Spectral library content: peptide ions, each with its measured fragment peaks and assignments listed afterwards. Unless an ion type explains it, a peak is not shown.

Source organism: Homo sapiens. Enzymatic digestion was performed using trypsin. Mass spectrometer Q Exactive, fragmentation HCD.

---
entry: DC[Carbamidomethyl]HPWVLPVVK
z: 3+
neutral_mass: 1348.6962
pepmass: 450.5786
ms2:
- [110.07, 405, "imm H"]
- [129.10, 377, "y1-H2O"]
- [130.09, 134, "y1-NH3"]
- [147.11, 516, "y1"]
- [169.14, 229, "int(PV-CO)"]
- [183.15, 165, "int(LP-CO)"]
- [197.13, 516, "int(PV)"]
- [211.15, 85, "int(LP)"]
- [221.66, 388, "y4++"]
- [246.18, 649, "y2"]
- [284.14, 118, "int(PW)"]
- [345.25, 98, "y3"]
- [348.63, 118, "b5++"]
- [413.13, 345, "b3"]
- [442.31, 1000, "y4"]
- [555.40, 239, "y5"]
- [654.47, 104, "y6"]
- [668.27, 128, "a5"]
- [696.26, 377, "b5"]
- [767.33, 156, "a6"]
- [795.33, 529, "b6"]
Chance of being right: 99%

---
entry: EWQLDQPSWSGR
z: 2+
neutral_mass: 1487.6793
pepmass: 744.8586
ms2:
- [175.12, 326, "y1"]
- [298.13, 411, "b2-H2O"]
- [426.18, 455, "b3-H2O"]
- [689.35, 1000, "y6"]
- [817.40, 496, "y7"]
- [932.43, 584, "y8"]
- [1045.51, 531, "y9"]
- [1173.58, 274, "y10"]
Chance of being right: 99%